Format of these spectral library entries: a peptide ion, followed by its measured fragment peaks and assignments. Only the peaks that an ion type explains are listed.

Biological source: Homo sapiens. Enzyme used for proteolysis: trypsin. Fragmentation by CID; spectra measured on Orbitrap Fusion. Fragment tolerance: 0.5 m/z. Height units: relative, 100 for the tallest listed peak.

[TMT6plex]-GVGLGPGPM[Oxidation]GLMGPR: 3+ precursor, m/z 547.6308
329.22	12	y3
384.29	4	b7²⁺
438.01	21	y8²⁺
460.29	4	y4
515.01	52	y10²⁺
542.02	100	p-H2O³⁺
556.28	13	b4 or y5-NH3
591.59	21	b11²⁺
613.40	31	b5
630.32	4	y6
767.37	11	b7
768.43	6	b7 M+1
874.48	4	y8
931.51	4	y9
Reliability: 99%

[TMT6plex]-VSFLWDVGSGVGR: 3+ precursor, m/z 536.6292
232.11	7	y2
307.25	4	y7-H2O²⁺
331.20	7	y3
388.19	17	y4
431.83	29	b5²⁺
466.89	9	y9²⁺
475.22	15	y5
489.18	16	b6²⁺
514.33	14	y6-H2O or y10-H2O²⁺
529.85	5	b7-H2O²⁺
530.75	72	p-H2O³⁺
532.31	100	y6
533.26	11	y6 M+1
538.98	8	b7²⁺
563.32	11	b3
567.45	71	b8²⁺
596.82	7	y11²⁺
602.02	6	b9-H2O²⁺
610.86	54	b9²⁺
630.35	20	b10-H2O²⁺
631.33	24	y7
632.33	4	y7 M+1
639.40	7	b10²⁺
676.46	56	b4
677.44	11	b4 M+1
689.05	43	b11²⁺
717.55	7	b12²⁺
746.43	22	y8
862.55	10	b5
977.56	41	b6
978.56	12	b6 M+1
Reliability: 99%

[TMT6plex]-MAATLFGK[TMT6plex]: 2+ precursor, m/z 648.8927
361.11	45	b1
376.27	47	y1
432.23	45	b2
433.19	48	y2 or y6²⁺
503.31	47	b3
580.37	100	y3
604.29	56	b4
639.83	90	p-H2O²⁺
717.49	39	b5
794.51	46	y5
865.58	66	y6
936.67	71	y7
Reliability: 99%

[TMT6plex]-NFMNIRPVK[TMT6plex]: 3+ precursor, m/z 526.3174
344.19	9	b1
376.24	40	y1
473.28	12	b2-H2O
475.23	8	y2
478.36	8	y6²⁺
491.25	22	b2
494.50	15	b6-H2O²⁺
503.40	92	b6²⁺
520.52	45	p-H2O³⁺
572.40	100	y3
573.33	16	y3 M+1
601.26	11	b8²⁺
617.32	12	y8²⁺
622.31	17	b3
736.39	34	b4
737.55	9	b4 M+1
Reliability: 99%

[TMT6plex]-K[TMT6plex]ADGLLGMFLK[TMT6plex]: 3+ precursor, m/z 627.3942
376.24	38	y1
387.17	67	b3²⁺
415.93	11	b4²⁺
472.13	22	b5²⁺ or y2-NH3
489.35	47	y2
490.30	15	y2 M+1
529.04	82	b6²⁺
557.61	100	b7²⁺
621.74	23	p-H2O³⁺
636.43	28	y3
696.36	13	b9²⁺
753.35	30	b10²⁺
767.54	10	y4
824.48	42	y5
825.54	22	y5 M+1
1107.72	18	y8
Reliability: 99%

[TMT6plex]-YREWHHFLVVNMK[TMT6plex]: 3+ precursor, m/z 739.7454
507.25	18	y2
570.06	68	b6²⁺
609.10	17	y8²⁺ or y12³⁺
621.36	50	y3
643.58	93	b7²⁺
678.39	17	b3
700.09	100	b8²⁺
720.44	88	y4
721.54	25	y4 M+1
749.72	88	b9²⁺
799.27	50	b10²⁺
819.53	34	y5
820.53	22	y5 M+1
855.97	24	b11²⁺
932.65	28	y6
1079.75	14	y7
Reliability: 99%